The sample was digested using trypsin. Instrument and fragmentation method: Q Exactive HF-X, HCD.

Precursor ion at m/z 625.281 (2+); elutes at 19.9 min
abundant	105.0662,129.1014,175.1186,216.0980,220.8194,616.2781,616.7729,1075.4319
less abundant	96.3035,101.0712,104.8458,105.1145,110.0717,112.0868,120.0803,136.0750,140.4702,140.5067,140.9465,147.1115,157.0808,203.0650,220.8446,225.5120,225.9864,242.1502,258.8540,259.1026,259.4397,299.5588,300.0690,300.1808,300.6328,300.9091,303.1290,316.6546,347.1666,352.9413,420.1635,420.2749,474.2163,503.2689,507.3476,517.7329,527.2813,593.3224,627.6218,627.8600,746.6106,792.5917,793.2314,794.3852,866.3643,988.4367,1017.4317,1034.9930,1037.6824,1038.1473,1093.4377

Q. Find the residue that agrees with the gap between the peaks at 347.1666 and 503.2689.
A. Subtraction gives 156.1023, which matches the residue mass of arginine (R) (156.1011).

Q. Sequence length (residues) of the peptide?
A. 10 residues long.

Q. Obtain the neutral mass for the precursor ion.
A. It is 1248.547 Da, since (m/z − 1.00728) × 2 gives that value.

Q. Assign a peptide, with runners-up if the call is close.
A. SQSWEERGDR - 0.98

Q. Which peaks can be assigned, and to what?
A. {"y1": 175.12, "b2": 216.10, "b9": 1075.43, "precursor-17^2": 616.77, "precursor-18^2": 616.28, "y8-17": 1017.43, "imm R-17": 112.09, "y8^2": 517.73, "y5^2": 316.65, "b3": 303.13, "imm Q": 101.07, "y3": 347.17, "y4": 503.27, "y7^2": 474.22}

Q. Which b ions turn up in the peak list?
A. b2, b3 and b9.

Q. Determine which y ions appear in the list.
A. y1, y3, y4, y5, y7 and y8.

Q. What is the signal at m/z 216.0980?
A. m/z 216.0980 corresponds to b2, i.e. the first 2 residues (SQ), charge 1+.